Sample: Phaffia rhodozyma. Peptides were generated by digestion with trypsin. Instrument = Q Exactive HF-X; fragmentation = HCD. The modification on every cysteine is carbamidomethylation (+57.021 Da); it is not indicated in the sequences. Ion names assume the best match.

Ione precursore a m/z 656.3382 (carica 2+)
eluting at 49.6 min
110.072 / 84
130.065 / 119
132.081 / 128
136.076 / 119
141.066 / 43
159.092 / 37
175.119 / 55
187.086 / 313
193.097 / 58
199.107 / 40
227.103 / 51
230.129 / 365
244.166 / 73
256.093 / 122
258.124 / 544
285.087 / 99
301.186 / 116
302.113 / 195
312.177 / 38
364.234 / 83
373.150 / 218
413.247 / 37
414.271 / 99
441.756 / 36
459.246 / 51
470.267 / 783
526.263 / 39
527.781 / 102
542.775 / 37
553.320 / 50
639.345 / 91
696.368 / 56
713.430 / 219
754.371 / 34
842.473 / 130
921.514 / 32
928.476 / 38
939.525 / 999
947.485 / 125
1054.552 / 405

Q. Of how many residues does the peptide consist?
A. 11 amino acid residues.

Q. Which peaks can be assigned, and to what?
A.
  244.166 y_2
  301.186 y_3
  414.271 y_4
  713.430 y_6
  842.473 y_7
  939.525 y_8
  470.267 y_8 2+
  1054.552 y_9
  527.781 y_9 2+
  258.124 b_2
  373.150 b_3
  921.514 y_8-H2O
  230.129 a_2
  199.107 internal PE-CO
  227.103 internal PE
  302.113 internal WD
  526.263 internal PEGK[GG]
  639.345 internal PEGK[GG]L
  696.368 internal PEGK[GG]LG
  159.092 immonium W

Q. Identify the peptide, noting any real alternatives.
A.
#1 AWDPEGK[GG]LGPK [99%]

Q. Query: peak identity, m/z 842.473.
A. For m/z 842.473, the assignment is y_7: the last 7 residues (EGKLGPK), charge 1+.

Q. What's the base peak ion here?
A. That peak, m/z 939.525, is y_8: the last 8 residues (PEGKLGPK), charge 1+.

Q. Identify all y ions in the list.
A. y2, y3, y4, y6, y7, y8 and y9.